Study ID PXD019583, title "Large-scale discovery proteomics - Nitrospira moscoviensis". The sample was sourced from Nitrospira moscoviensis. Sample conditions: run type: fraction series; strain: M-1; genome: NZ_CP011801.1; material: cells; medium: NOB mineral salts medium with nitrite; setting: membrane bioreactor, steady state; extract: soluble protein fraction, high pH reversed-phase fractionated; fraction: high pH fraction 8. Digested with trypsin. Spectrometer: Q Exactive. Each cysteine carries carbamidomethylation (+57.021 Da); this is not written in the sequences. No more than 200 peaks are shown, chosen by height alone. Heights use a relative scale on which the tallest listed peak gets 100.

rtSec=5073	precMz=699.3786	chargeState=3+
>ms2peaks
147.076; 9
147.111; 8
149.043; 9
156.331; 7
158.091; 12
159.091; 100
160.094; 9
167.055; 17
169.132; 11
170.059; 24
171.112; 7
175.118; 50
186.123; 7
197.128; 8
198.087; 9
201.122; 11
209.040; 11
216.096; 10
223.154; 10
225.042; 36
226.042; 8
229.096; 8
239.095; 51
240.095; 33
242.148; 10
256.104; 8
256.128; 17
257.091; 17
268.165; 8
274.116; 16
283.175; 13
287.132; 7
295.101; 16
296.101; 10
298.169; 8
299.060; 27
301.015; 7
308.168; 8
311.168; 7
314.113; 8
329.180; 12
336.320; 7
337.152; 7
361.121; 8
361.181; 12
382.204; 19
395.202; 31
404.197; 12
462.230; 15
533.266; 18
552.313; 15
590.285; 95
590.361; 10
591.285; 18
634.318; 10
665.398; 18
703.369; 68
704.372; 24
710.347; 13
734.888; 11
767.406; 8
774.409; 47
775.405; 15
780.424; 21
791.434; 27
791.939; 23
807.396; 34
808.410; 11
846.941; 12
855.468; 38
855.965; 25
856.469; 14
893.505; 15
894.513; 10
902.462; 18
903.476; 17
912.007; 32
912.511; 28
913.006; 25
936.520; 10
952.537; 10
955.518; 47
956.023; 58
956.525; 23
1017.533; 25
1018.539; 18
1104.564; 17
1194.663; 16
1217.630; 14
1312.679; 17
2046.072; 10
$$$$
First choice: WSIQLRPALEQALGATGER
Confidence in the match: almost certain
Calculated monoisotopic mass: 2095.1174 Da; Explained intensity: 56%; Backbone bonds with an ion: 15 of 18; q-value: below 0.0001; Species: Nitrospira moscoviensis; Measured neutral mass: 2095.114 Da; Order taken from the database: P7-A8, L9-E10, G17-E18
Interpreted peaks: 158.091 = y1-NH3, 159.091 = imm W, 160.094 = imm W+i, 171.112 = int(LG), 175.118 = y1, 201.122 = int(SI), 242.148 = int(IQ), 256.104 = b2-H2O, 274.116 = b2, 287.132 = y2-NH3, 311.168 = int(SIQ-H2O), 329.180 = int(SIQ), 361.181 = y3, 462.230 = y4, 533.266 = y5, 590.285 = y6, 591.285 = y6+i, 703.369 = y7, 704.372 = y7+i, 734.888 = y14^2, 767.406 = b6-NH3, 774.409 = y8, 791.434 = y15^2, 791.939 = y15^2+i, 846.941 = y16-NH3^2, 855.468 = y16^2, 855.965 = y16^2+i, 856.469 = y16^2+2i, 902.462 = y9, 903.476 = y17-NH3^2, 912.007 = y17^2, 912.511 = y17^2+i, 913.006 = y17^2+2i, 952.537 = b8, 955.518 = y18^2, 956.023 = y18^2+i, 956.525 = y18^2+2i, 1194.663 = b10, 1312.679 = y13